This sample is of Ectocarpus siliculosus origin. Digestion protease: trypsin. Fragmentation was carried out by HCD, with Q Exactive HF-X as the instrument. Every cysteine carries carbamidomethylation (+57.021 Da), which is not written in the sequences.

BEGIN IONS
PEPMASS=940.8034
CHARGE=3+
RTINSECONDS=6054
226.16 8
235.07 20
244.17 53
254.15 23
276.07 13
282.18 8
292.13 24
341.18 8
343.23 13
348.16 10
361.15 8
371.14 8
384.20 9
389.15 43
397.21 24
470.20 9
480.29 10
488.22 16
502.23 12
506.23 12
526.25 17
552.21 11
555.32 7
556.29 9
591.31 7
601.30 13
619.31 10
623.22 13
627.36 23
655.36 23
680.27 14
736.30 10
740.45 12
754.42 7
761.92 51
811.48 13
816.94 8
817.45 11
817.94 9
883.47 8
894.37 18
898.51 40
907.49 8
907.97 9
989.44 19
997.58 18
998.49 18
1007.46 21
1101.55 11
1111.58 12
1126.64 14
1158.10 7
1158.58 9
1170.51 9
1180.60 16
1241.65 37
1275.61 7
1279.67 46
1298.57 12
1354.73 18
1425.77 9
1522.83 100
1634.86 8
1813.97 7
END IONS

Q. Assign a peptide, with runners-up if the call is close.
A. ATVSM(ox)ICDIYQPALDEVSAIFHVPK
Conf.: confident, 99%

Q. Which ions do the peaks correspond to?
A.
y2-H2O: 226.16
internal SM(ox): 235.07
y2: 244.17
b3-H2O: 254.15
internal CD: 276.07
internal PAL: 282.18
internal YQ: 292.13
b4-H2O: 341.18
y3: 343.23
internal SM(ox)I: 348.16
internal FHV: 384.20
internal ICD: 389.15
internal PALD: 397.21
y4: 480.29
b5-H2O: 488.22
internal ICDI: 502.23
b5: 506.23
internal PALDE: 526.25
internal CDIY: 552.21
b6-CH4SO: 555.32
a6: 591.31
b6-H2O: 601.30
b6: 619.31
y5: 627.36
y6: 740.45
y14^2: 761.92
y7: 811.48
y15-H2O^2: 816.94
b8: 894.37
y8: 898.51
y16^2: 907.49
b9-H2O: 989.44
y9: 997.58
b9: 1007.46
y19^2: 1101.55
y20^2: 1158.10
b10: 1170.51
y11: 1241.65
b11: 1298.57
y12: 1354.73
y13: 1425.77
y14: 1522.83
y16: 1813.97

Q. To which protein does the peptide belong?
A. Inositol 2-dehydrogenase (Esi_0022_0162, D8LIK6), residues 29 to 53.

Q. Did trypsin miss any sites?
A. Missed sites: 0.

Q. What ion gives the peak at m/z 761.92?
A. m/z 761.92 is identified as y14^2, representing the last 14 residues (PALDEVSAIFHVPK), charge 2+.